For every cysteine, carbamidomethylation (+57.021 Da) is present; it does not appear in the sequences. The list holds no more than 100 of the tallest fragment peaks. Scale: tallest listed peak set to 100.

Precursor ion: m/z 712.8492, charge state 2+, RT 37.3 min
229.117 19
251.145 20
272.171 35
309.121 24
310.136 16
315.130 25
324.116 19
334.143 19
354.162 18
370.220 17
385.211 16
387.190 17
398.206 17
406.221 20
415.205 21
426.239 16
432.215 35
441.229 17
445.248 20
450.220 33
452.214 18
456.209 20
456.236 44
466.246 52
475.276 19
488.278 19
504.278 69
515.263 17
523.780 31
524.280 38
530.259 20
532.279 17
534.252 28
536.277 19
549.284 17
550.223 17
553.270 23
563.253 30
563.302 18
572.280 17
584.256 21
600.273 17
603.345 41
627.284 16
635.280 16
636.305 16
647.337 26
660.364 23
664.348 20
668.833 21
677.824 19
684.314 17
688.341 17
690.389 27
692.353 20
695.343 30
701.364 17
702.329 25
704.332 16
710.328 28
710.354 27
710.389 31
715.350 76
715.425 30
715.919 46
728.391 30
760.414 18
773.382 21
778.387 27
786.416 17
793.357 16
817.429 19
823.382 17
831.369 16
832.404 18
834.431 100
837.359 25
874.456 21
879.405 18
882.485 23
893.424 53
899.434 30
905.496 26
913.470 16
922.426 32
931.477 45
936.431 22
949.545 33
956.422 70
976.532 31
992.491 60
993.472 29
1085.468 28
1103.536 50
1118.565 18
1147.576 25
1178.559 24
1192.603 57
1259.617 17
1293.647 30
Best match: MTSLVDNTLSESK (prob. 99%)
Mass error: -1.8 ppm
Cleavages seen: 8 of 12
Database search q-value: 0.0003
Precursor neutral mass: 1423.684 Da
Order not fixed by the main ion series: S3-L4, S10-K13
What each peak is: 415.21 is b4-H2O | 432.22 is y4-H2O | 450.22 is y4 | 532.28 is b5 | 563.30 is y5 | 647.34 is y12++ | 664.35 is y6 | 704.33 is precursor-NH3++ | 778.39 is y7 | 893.42 is y8 | 992.49 is y9 | 1192.60 is y11 | 1293.65 is y12

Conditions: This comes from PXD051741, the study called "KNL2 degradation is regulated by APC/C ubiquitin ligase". The specimen is from Arabidopsis thaliana. Enzyme: trypsin. Instrument = maXis.